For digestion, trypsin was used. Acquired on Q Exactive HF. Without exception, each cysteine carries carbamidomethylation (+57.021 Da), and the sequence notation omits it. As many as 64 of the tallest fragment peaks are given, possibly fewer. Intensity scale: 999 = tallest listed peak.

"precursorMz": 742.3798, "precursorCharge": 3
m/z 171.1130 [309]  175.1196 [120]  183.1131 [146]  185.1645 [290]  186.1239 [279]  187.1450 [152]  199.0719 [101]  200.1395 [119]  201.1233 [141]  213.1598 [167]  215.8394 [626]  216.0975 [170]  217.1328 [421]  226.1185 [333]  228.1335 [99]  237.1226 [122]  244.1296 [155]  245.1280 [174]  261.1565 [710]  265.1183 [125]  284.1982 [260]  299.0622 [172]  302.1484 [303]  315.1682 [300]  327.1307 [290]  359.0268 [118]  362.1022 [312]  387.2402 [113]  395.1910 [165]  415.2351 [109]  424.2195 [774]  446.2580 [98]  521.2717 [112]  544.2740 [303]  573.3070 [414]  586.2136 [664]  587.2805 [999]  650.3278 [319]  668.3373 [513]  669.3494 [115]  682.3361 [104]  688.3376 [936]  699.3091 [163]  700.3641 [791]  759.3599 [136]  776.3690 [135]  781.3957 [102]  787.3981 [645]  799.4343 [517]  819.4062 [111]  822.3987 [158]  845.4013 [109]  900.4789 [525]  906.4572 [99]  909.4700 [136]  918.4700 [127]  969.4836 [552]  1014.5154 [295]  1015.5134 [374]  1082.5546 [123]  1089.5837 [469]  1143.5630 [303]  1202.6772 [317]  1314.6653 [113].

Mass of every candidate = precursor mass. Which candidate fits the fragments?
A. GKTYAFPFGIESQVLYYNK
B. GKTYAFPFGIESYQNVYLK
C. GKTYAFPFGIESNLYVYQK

GKTYAFPFGIESQVLYYNK, listed as A. b and y ions with a match: 12 for A, 7 for B and 8 for C.

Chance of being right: 99%
Fragment ions: 186.1239 b2+, 244.1296 y2-NH3+, 261.1565 y2+, 302.1484 int PFG, 315.1682 int SQV, 415.2351 int PFGI, 424.2195 y3+, 521.2717 b5+, 544.2740 int PFGIE, 587.2805 y4+, 650.3278 b6-H2O+, 668.3373 b6+, 700.3641 y5+, 799.4343 y6+, 969.4836 b9+, 1014.5154 y8+, 1015.5134 y8+ isotope, 1082.5546 b10+, 1143.5630 y9+